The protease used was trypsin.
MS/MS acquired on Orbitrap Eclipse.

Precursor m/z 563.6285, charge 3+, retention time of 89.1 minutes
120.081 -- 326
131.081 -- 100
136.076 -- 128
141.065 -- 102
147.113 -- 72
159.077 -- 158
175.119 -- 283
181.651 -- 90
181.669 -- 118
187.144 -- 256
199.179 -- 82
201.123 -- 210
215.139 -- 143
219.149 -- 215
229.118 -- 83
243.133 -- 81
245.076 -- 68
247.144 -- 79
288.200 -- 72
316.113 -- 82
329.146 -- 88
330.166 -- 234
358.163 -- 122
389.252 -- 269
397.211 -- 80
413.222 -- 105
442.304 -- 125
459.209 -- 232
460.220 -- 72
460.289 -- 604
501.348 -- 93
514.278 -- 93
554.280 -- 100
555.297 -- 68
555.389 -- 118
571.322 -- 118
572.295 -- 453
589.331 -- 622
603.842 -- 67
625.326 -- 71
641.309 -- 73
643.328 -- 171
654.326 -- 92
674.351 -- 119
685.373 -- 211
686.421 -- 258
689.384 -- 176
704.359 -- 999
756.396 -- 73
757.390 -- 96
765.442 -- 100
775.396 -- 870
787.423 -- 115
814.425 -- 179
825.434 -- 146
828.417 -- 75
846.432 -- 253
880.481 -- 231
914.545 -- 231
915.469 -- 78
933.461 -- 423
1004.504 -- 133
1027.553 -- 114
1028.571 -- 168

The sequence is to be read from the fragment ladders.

Converting the precursor at m/z 563.6285 (3+) to neutral mass gives 1687.864 Da.

y series | from C-terminus | start H2O + H+ (19.018):
y1 175.119: +156.101 = R
y2 288.200: +113.081 = L/I
y3 389.252: +101.052 = T
y4 460.289: +71.037 = A
y5 589.331: +129.042 = E
y6 704.359: +115.028 = D
y7 775.396: +71.037 = A
y8 846.432: +71.036 = A
y9 933.461: +87.029 = S
y10 1004.504: +71.043 = A
Delta mass, final y ion to intact peptide (MH+): 684.37 = a stretch that the mass alone does not identify

Series: b; read from: N-terminus; start: a proton (1.007):
b2 215.139: +214.132 = a gap that could be L/I + T
b3 330.166: +115.027 = D
b5 572.295: +242.129 = a gap that could be E + L/I, or K + N
b6 685.373: +113.078 = L/I

These singly charged ions give only part of the sequence: {214.132}D{242.129}LASAADEATLR. Any L could be I.

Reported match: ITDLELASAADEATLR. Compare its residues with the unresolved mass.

Gap 214.132 -> IT (214.132)
Gap 242.129 -> LE (242.127)
The peptide's calculated mass is 1687.863 Da.

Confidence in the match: 0.98
Fragment matches: y1 (175.119) | y2 (288.200) | y3 (389.252) | y4 (460.289) | y5 (589.331) | y6 (704.359) | y7 (775.396) | y8 (846.432) | y9 (933.461) | y10 (1004.504) | b2 (215.139) | b3 (330.166) | b5 (572.295) | b6 (685.373) | y5-H2O (571.322) | y7-H2O (757.390) | y8-H2O (828.417) | b5-H2O (554.280) | b8-H2O (825.434) | a2 (187.144) | internal AS-CO (131.081) | internal AS-H2O (141.065) | internal AS (159.077) | internal DL-CO (201.123) | internal DL (229.118) | internal LE (243.133) | internal DE (245.076) | internal ADE (316.113) | internal DLE (358.163) | internal TDLE (459.209)